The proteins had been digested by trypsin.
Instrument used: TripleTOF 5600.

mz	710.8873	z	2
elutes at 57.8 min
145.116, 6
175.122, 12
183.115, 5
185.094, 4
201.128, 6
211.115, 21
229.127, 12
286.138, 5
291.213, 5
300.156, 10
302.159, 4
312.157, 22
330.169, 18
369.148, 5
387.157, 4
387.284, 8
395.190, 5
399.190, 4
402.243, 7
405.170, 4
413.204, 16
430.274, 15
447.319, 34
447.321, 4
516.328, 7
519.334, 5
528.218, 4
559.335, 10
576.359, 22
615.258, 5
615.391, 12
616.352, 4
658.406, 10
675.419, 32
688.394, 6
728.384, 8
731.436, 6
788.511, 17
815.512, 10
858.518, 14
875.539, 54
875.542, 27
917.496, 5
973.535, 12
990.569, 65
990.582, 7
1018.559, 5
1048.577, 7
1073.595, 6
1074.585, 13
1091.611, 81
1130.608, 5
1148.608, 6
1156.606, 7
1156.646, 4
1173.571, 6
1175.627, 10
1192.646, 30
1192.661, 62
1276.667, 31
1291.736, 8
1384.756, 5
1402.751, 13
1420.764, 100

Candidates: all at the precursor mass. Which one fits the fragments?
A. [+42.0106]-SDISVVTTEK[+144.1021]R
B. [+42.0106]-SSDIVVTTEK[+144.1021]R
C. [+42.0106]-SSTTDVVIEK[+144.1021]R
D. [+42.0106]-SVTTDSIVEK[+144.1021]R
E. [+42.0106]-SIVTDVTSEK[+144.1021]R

Best fit: D

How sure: 99%
Marked peaks:
175.122  y1
447.319  y2
576.359  y3
675.419  y4
788.511  y5
875.542  y6
990.569  y7
1091.611  y8
1192.661  y9
1291.736  y10
330.169  b3
559.335  y3-NH3
658.406  y4-NH3
858.518  y6-NH3
973.535  y7-NH3
1073.595  y8-H2O
1074.585  y8-NH3
1175.627  y9-NH3
312.157  b3-H2O
413.204  b4-H2O
615.258  b6-H2O